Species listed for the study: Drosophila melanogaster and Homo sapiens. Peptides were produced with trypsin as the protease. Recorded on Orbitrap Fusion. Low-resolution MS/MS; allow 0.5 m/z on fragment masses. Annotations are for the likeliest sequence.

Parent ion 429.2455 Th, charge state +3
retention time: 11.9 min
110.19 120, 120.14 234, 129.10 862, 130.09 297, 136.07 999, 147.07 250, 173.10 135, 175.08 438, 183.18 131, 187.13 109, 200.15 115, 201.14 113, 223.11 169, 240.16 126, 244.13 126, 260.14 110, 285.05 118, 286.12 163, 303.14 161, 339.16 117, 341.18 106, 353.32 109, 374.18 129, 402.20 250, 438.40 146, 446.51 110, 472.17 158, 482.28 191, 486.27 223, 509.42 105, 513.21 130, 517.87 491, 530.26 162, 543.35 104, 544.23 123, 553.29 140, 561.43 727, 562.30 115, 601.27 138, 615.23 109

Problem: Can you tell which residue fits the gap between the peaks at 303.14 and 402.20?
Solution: gap=99.06; residue=valine (V); residue mass=99.07

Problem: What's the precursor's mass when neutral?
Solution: 1284.715 Da [(m/z − 1.00728) × 3].

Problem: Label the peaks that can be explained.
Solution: 175.08 y1, 286.12 b5 2+ or y2-NH3, 303.14 y2, 402.20 y3, 472.17 b4 or y8 2+, 513.21 y4-NH3, 530.26 y4, 553.29 b5-H2O, 601.27 y5

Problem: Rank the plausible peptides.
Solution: KTIEVNAQVQR
Probability correct: 0.99

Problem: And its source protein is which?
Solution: Probable cleavage and polyadenylation specificity factor subunit 2 (Cpsf100, Q9V3D6, Drosophila melanogaster), residues 538 to 548.

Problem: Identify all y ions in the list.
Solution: y1, y2, y3, y4 and y5.